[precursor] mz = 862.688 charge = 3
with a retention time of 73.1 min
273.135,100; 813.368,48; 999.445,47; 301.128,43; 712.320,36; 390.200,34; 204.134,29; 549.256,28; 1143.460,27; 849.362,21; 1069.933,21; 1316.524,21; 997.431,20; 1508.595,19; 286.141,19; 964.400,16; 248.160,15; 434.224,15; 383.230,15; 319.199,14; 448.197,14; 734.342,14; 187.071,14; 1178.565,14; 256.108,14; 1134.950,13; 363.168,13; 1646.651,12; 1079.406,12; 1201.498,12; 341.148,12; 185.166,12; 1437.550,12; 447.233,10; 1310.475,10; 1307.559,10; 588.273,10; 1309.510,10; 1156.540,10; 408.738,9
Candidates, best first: {"NWFTNFMHAQTEDDDQTDGEGK": "99%"}
Formula: C109H152N30O42S
Intensity explained: 54%
Backbone bonds with an ion: 12 of 21
Protein: Membrane associated histidine-rich protein 1 (PF3D7_1370300, C0H5L9)
Taxon: Plasmodium falciparum
Stretches of unproven order: N1-W2, N5-H8, T11-E12, Q16-D18, G19-E20, G21-K22
What each peak is:
187.071,int(GE)
204.134,y2
273.135,a2
301.128,b2
363.168,int(FTN)
390.200,y4
448.197,b3
549.256,b4
588.273,y6-18
734.342,y7
849.362,y8
964.400,y9
1069.933,y19^2+
1079.406,y10
1134.950,y20-17^2+
1143.460,y20^2+
1309.510,y12
1437.550,y13
1508.595,y14

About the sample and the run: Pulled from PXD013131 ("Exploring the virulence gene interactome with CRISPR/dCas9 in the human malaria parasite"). Origin (species): Plasmodium falciparum 3D7. The sample: strain: 3D7. The digestion used trypsin. Acquired on Q Exactive HF-X with HCD.